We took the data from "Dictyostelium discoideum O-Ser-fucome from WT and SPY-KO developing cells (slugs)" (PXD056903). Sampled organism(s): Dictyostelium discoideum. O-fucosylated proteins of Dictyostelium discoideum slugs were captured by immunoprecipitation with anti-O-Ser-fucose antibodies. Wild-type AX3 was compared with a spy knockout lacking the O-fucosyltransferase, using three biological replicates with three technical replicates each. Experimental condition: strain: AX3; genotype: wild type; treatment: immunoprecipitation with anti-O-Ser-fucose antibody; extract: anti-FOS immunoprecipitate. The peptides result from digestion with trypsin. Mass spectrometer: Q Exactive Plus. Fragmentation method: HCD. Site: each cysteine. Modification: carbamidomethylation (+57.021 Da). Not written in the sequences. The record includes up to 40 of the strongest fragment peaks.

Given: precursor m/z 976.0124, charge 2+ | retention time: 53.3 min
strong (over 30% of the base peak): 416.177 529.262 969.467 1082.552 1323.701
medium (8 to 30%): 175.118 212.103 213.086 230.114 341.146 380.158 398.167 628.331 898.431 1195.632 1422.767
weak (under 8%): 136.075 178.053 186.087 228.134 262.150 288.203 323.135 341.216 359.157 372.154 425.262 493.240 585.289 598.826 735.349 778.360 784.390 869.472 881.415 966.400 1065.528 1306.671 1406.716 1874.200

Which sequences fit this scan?
[Acetyl]-STQGLVQLLANAQCHLR
Certainty: 99%

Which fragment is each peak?
416.177 -> b4, 529.262 -> b5, 969.467 -> y8, 1082.552 -> y9, 1323.701 -> y11, 1195.632 -> y10, 1422.767 -> y12, 628.331 -> b6, 898.431 -> y7, 175.118 -> y1, 398.167 -> b4-H2O, 230.114 -> TQ internal, 341.146 -> b3-H2O, 213.086 -> b2-H2O, 212.103 -> TQ-H2O internal, 869.472 -> b8, 784.390 -> y6, 359.157 -> b3, 1306.671 -> y11-NH3, 585.289 -> y4, 228.134 -> VQ internal, 425.262 -> y3, 186.087 -> QG internal, 1065.528 -> y9-NH3, 341.216 -> LVQ internal, 288.203 -> y2

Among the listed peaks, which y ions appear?
y1, y2, y3, y4, y6, y7, y8, y9, y10, y11 and y12.